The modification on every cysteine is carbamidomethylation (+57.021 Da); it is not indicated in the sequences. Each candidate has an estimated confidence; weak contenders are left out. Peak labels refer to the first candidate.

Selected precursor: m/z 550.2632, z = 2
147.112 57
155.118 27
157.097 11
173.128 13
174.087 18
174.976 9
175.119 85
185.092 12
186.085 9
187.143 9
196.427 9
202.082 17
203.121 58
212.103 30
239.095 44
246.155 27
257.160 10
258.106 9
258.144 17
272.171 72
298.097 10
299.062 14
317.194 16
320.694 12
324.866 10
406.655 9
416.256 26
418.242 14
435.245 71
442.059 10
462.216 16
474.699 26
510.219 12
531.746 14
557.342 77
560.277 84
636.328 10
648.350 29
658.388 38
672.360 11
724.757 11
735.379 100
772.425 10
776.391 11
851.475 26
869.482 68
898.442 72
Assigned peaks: a_2 = 174.087, y_1 = 175.119, b_2 = 202.082, y_2-NH3 = 257.160, y_4 = 418.242, y_6 = 648.350, y_7 = 735.379, y_8 = 898.442
Candidate peptides:
  NSYSVMSGVR - 99%
PTMs: none
Calculated monoisotopic mass: 1098.5128 Da
Intensity explained: 26%
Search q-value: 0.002
Organism: Caenorhabditis elegans
Neutral mass: 1098.512 Da
Residues whose order the peaks leave open: N1-S2, V5-M6, S7-V9

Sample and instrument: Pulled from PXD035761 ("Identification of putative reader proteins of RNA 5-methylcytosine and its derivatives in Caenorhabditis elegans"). The sample was prepared from Caenorhabditis elegans. The sample: material: whole worm lysate, RNA bait pulldown; time: gravid adult; medium: NGM plates with E. coli HB101. The enzyme used for digestion was trypsin. The spectra were recorded on Q Exactive. Fragments with a clear isotope pattern were recalculated as singly charged ions.